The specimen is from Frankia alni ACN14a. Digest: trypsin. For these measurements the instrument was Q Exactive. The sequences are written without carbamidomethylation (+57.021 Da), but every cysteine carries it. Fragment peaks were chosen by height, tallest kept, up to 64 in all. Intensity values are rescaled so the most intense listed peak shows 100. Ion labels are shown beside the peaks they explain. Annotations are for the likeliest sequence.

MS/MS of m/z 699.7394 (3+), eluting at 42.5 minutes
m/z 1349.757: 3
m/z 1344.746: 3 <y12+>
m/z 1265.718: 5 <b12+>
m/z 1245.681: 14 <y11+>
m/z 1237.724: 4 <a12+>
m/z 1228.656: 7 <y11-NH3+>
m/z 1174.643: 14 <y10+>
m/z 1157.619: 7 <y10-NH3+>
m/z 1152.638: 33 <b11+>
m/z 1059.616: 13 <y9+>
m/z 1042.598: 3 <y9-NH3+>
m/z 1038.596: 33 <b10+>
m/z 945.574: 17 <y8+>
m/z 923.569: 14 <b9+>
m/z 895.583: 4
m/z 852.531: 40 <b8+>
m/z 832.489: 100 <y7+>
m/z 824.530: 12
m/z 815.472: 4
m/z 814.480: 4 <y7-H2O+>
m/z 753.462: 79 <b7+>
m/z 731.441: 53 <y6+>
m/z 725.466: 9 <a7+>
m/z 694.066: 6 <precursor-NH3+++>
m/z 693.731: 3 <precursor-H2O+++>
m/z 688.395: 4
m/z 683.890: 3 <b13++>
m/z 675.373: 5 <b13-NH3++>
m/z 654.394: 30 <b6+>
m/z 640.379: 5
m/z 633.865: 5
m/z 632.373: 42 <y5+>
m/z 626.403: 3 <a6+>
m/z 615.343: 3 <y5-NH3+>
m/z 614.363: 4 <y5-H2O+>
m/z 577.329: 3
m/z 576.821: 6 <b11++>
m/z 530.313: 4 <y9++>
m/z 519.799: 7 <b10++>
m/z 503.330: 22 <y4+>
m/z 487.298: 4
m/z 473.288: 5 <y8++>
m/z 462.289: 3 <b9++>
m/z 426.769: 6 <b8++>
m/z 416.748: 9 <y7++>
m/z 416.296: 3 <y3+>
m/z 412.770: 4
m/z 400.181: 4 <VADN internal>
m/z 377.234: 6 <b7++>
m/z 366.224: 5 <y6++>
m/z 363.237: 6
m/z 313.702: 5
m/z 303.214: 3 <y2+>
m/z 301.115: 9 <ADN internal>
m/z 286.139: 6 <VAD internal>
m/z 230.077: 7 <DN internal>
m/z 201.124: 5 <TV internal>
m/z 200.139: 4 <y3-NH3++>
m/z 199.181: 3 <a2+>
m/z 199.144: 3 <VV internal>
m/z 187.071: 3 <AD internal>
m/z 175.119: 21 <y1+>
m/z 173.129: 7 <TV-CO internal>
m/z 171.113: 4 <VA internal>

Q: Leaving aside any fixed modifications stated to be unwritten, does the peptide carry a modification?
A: No reportable modification.

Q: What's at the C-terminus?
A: The residue is arginine (R).

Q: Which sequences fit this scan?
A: LIRDGVVVADNLTVESLKR [confident]

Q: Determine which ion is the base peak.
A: The ion y7+ accounts for m/z 832.489: the last 7 residues (TVESLKR), charge 1+.

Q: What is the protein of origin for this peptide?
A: Translation initiation factor IF-2 (infB, Q0RDS4), residues 962 to 980.

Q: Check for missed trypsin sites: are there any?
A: Uncut after R3 and K18; total 2.

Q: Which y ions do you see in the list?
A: y1, y2, y3, y4, y5, y6, y7, y8, y9, y10, y11 and y12.